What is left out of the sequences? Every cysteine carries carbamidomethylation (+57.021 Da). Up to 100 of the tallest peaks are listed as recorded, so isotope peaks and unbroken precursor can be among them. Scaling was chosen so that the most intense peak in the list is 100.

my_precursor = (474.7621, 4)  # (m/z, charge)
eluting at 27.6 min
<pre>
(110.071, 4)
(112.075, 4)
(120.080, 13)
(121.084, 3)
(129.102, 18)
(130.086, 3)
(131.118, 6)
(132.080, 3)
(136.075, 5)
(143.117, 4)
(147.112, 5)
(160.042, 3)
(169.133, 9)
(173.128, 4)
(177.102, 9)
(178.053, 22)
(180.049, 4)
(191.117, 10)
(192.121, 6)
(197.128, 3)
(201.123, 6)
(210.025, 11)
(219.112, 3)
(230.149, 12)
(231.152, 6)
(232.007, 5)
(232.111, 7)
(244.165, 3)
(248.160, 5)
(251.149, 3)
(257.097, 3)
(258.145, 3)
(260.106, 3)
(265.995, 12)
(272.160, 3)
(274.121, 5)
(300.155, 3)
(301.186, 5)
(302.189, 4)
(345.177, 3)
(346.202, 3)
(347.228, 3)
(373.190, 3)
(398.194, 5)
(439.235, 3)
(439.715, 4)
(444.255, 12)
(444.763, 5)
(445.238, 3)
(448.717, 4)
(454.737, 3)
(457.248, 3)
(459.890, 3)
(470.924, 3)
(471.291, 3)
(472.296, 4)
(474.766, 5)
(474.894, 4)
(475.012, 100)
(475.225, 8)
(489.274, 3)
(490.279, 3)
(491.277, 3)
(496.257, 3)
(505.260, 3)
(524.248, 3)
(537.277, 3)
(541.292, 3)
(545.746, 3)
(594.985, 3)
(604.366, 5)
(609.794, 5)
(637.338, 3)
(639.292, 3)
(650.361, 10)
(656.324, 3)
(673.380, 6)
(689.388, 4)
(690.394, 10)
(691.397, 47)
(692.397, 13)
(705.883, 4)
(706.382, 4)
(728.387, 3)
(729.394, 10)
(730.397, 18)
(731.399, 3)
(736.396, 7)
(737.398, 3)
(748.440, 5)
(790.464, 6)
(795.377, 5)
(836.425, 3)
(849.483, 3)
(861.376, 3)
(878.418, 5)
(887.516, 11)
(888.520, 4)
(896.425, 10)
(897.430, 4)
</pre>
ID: LCVLHEKT[Formyl]PVSEKVTK (possible, 45%); or LCVLHEK[Formyl]TPVSEKVTK (possible, 40%)
From protein: Albumin (ALB, P02769)
Position in protein: 483-498
Ion assignments for the first candidate:
mz,ion
110.071,immonium H
129.102,y1-H2O
130.086,y1-NH3
147.112,y1
230.149,y2-H2O
248.160,y2
274.121,b2
345.177,internal-SEK
346.202,y6++
347.228,y3
373.190,b3
470.924,y12+++
496.257,b8-H2O++
505.260,b8++
524.248,internal-HEKT[Formyl]
594.985,y15+++
604.366,y5
673.380,y6-H2O
691.397,y6
692.397,y6 13C
705.883,y12++
706.382,y12++ 13C
790.464,y7
887.516,y8
888.520,y8 13C

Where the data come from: The sample was obtained from Mus musculus. Enzymatic digestion was performed using trypsin. Note that the data were acquired on Orbitrap Eclipse with HCD fragmentation.